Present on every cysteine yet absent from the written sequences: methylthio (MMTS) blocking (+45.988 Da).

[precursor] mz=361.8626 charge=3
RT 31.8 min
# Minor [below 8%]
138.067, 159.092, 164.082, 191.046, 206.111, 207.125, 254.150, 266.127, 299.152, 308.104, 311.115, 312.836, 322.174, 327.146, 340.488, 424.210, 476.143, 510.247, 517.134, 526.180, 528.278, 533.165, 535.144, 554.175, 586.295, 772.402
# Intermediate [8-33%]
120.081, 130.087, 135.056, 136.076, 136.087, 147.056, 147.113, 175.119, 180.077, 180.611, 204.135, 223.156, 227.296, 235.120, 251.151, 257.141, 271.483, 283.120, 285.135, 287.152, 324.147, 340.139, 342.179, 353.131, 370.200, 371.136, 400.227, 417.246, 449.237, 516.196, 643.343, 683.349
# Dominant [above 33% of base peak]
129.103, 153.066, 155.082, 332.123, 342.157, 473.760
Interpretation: HFRPELER (confidence 99%)
Modifications: none; Elemental formula: C48H74N16O13; Calculated monoisotopic mass: 1082.5621 Da; Mass error: +3.5 ppm; Explained intensity: 21%; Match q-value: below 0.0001; From protein: NADH dehydrogenase [ubiquinone] flavoprotein 1, mitochondrial (At5g08530, Q9FNN5); Taxon: Arabidopsis thaliana; Precursor neutral mass: 1082.566 Da; Order not shown by the fragments: P4-E5, L6-E7
What each peak is:
* 473.760 = y7++
* 120.081 = F immonium
* 643.343 = y5+
* 285.135 = b2+
* 175.119 = y1+
* 400.227 = y6++
* 417.246 = y3+
* 257.141 = a2+
* 424.210 = b3-NH3+
* 322.174 = y5++
* 528.278 = y4-H2O+

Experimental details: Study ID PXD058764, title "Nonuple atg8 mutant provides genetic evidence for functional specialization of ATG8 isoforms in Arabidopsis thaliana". Source species: Arabidopsis thaliana. enzyme=trypsin. Instrument used: Orbitrap Exploris 480. Fragmentation used: HCD.